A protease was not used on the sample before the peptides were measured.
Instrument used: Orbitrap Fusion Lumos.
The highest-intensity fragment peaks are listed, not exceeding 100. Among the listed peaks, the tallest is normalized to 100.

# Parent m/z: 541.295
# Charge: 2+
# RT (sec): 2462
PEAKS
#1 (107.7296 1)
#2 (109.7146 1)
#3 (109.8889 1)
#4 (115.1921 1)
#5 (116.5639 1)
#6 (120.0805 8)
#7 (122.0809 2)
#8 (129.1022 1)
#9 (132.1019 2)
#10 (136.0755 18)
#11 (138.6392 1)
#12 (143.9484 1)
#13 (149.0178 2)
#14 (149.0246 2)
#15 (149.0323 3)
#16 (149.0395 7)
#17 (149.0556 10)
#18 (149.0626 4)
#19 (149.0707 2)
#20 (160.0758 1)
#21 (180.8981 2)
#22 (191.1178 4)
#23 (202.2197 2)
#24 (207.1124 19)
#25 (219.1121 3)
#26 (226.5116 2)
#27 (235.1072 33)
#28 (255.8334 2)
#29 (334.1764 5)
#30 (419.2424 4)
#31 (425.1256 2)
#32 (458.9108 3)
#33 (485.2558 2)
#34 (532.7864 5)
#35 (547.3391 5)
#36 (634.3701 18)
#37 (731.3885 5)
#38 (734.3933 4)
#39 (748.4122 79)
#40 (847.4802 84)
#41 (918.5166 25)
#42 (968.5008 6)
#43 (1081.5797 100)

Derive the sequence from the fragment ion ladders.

Since the precursor at m/z 541.295 has charge 2+, its neutral mass is 1080.575 Da.

The y ladder begins at 19.018 (water plus a proton) and is read from the C-terminus:
y1 132.1019: +113.0841 = L/I
y3 419.2424: +287.1405 = a mass that would fit M + R, or T + W
y4 547.3391: +128.0967 = K
y5 634.3701: +87.0310 = S
y6 748.4122: +114.0421 = N
y7 847.4802: +99.0680 = V
y8 918.5166: +71.0364 = A
What is left from the last y ion to MH+: 163.07 = Y

b ions in order from the N-terminus, measured from a proton (1.007):
b2 235.1072: +234.0999 = a mass that would fit A + Y, or F + S, or H + P
b3 334.1764: +99.0692 = V

Together the steps give YAVNSK[287.1405 Da]L, with each open stretch written as its mass. I and L are not distinguished.

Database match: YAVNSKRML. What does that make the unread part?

The gap of 287.1405 is RM, calculated 287.142.
Its calculated mass is 1080.575 Da, and the precursor gives 1080.575.

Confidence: very high
Matched peaks: {"1081.5797": "precursor", "847.4802": "y_7", "748.4122": "y_6", "235.1072": "b_2", "918.5166": "y_8", "207.1124": "a_2", "634.3701": "y_5", "136.0755": "imm. Y", "547.3391": "y_4", "731.3885": "y_6-NH3", "532.7864": "precursor-NH3^2", "334.1764": "b_3", "419.2424": "y_3", "132.1019": "y_1"}